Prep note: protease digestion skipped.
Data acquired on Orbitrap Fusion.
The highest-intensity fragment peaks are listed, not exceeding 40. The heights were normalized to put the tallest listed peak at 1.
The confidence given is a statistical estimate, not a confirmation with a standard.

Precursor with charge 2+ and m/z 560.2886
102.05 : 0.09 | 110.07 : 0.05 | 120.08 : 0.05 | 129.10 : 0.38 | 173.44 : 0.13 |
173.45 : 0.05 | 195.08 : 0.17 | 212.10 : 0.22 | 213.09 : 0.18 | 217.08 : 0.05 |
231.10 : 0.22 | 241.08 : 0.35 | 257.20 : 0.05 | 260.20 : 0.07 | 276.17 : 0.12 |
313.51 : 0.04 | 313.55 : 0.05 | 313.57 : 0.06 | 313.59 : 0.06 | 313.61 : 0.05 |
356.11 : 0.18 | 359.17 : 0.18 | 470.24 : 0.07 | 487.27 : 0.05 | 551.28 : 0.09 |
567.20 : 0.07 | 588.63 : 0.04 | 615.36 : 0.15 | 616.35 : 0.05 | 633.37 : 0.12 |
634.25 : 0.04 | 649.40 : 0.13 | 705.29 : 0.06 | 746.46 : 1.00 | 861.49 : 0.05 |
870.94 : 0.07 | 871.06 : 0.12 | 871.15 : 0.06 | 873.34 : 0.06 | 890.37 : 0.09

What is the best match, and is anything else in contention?
EEDPNFKKI (0.99)

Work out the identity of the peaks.
746.46: y6; 241.08: b2-H2O; 212.10: internal-PN; 231.10: a2; 213.09: internal-DP; 356.11: b3-H2O; 359.17: internal-PNF; 615.36: internal-PNFKK; 649.40: y5; 276.17: internal-FK; 551.28: parent-H2O(2+); 102.05: a1; 260.20: y2; 567.20: b5-H2O; 120.08: F immonium; 487.27: internal-PNFK; 257.20: internal-KK; 861.49: y7

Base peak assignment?
m/z 746.46: y6, the last 6 residues (PNFKKI), charge 1+.